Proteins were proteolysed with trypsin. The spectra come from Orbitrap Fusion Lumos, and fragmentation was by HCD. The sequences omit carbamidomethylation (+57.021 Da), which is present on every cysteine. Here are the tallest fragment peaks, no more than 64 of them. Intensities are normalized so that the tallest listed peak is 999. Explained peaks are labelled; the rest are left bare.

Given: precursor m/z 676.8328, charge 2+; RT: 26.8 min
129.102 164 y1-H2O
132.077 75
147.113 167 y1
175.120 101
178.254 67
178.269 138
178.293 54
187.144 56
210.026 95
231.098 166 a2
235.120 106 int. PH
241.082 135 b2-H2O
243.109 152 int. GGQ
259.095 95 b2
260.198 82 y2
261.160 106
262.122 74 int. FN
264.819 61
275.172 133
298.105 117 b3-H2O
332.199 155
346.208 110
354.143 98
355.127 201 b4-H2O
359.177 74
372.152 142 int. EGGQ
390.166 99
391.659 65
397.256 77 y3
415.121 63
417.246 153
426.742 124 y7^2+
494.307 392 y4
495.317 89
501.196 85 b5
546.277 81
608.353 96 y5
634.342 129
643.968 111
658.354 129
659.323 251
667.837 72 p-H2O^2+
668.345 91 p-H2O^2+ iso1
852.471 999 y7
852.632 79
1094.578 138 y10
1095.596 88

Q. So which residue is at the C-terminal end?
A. K (lysine).

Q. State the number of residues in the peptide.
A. 12 residues long.

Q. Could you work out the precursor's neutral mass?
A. The value is 1351.651 Da, the product of (m/z − 1.00728) and 2.

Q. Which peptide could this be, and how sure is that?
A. EEGGQPFNPHLK
Chance of being right: 0.99